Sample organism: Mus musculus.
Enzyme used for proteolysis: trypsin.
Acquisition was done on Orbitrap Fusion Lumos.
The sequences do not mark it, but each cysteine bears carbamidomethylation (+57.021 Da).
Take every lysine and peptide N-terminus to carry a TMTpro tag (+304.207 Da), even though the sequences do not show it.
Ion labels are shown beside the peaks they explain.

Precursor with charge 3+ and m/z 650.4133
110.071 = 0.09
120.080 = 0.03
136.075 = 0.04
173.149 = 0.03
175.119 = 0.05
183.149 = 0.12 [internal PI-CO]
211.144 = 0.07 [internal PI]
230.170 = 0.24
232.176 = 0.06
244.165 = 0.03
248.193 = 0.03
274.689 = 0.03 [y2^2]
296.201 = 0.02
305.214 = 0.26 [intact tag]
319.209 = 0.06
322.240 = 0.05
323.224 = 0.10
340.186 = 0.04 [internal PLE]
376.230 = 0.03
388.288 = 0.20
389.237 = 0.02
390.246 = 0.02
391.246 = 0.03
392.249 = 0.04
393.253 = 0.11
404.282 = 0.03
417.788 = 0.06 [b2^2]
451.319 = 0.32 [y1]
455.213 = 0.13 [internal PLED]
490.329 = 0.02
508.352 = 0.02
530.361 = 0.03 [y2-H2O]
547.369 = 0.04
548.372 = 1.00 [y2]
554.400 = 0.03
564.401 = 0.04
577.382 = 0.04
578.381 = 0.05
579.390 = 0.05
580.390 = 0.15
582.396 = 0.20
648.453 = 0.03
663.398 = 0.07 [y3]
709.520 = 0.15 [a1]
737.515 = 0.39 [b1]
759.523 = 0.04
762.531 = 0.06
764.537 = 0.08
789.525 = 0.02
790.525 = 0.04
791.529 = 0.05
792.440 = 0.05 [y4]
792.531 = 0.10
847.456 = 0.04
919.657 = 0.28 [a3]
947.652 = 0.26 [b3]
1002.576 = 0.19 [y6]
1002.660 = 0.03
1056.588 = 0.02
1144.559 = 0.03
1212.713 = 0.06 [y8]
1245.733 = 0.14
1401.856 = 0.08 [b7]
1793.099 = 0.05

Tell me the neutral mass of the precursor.
Using (m/z − 1.00728) × 3, the mass is 1948.218 Da.

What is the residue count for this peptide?
Residue count: 9.

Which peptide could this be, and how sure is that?
KPIPLEDPK (near certain, 99%)

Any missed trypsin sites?
None present.

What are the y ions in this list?
y1, y2, y3, y4, y6 and y8.

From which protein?
Nucleolar complex protein 3 homolog (Noc3l, Q8VI84), residues 60 to 68.